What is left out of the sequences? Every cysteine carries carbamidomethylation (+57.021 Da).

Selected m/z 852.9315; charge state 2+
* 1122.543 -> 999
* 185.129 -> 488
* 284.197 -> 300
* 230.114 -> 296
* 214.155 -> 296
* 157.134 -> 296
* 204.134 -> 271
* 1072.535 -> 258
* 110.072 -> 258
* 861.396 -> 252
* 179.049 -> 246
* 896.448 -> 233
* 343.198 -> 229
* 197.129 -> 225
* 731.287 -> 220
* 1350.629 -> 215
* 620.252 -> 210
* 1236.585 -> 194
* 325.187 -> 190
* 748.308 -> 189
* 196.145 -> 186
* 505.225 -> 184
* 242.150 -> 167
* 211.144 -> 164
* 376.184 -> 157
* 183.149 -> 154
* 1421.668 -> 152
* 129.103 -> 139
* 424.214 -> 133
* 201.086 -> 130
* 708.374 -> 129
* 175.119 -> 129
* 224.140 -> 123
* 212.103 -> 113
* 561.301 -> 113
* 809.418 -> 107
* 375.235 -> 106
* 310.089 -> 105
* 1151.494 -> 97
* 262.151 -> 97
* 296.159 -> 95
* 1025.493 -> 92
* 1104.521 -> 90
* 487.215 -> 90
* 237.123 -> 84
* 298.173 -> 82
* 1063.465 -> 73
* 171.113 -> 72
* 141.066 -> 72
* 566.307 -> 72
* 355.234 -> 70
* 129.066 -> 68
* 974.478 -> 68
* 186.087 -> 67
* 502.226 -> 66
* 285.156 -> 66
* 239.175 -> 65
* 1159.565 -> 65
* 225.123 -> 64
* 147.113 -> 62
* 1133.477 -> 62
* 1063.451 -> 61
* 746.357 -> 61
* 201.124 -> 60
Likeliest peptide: AIVANNPESTFGEISR
Estimated confidence: 0.99
Other contenders: n/a
Explained intensity: 37%; Cleavages seen: 13 of 15; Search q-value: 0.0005; Observed mass: 1703.848 Da; Stretches of unproven order: A1-I2, G12-E13
Explained peaks: y1 at 175.12, y2 at 262.15, y3 at 375.24, y5 at 561.30, y6 at 708.37, y9 at 1025.49, y10 at 1122.54, y11 at 1236.59, y12 at 1350.63, y13 at 1421.67, b2 at 185.13, b3 at 284.20, b4 at 355.23, b8 at 809.42, b9 at 896.45, a2 at 157.13, int(VAN) at 285.16

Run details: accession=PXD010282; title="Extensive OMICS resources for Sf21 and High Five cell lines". Species in the dataset: Spodoptera frugiperda and Trichoplusia ni. Conditions of this sample: strain: Sf21; material: cells; extract: tryptic peptides, high pH reversed-phase prefractionated; method: MaxQuant Andromeda peak list, HCD FTMS. The protease here was trypsin. Peaks come from MaxQuant's processed lists, in which most multiply charged fragments are given as 1+.